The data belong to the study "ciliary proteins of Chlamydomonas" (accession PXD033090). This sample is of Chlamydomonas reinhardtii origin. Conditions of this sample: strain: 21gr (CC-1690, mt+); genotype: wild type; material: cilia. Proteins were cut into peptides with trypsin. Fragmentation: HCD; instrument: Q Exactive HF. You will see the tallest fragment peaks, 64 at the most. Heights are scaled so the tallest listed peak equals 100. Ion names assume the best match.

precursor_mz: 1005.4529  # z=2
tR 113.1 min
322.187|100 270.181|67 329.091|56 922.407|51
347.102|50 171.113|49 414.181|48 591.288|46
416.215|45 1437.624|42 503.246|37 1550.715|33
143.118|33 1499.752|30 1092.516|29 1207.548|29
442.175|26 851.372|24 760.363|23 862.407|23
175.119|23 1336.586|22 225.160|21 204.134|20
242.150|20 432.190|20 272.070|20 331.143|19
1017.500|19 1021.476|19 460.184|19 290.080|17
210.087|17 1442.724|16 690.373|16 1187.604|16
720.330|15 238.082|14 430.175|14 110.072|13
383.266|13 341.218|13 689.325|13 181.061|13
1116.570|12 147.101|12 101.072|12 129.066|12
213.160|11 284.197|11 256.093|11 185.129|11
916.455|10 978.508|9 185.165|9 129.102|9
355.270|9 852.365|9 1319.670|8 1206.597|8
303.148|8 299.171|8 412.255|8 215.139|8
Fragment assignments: 322.19 [y2], 329.09 [b3-H2O], 922.41 [y8], 347.10 [b3], 171.11 [internal GI], 591.29 [y5], 1437.62 [y13], 1550.72 [y14], 143.12 [internal GI-CO], 1092.52 [y10], 1207.55 [y11], 442.18 [b4-H2O], 851.37 [y7], 175.12 [y1], 1336.59 [y12], 242.15 [internal AVA], 432.19 [a4], 272.07 [b2-H2O], 331.14 [internal C(cam)GI], 1021.48 [y9], 460.18 [b4], 290.08 [b2], 720.33 [y6], 284.20 [internal GIL], 215.14 [internal LT]
ID: EC(cam)GILTEDAVAMEGPDFR
Confidence in the match: 0.99
Other candidates: n/a
Modifications: carbamidomethylation on C2
Elemental formula: C84H132N22O31S2
Calculated monoisotopic mass: 2008.8870 Da
Error: +2.1 ppm
Intensity explained: 54%
Cleavages seen: 14 of 17
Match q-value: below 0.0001
Precursor neutral mass: 2008.891 Da
Residues whose order the peaks leave open: E1-C2, G14-D16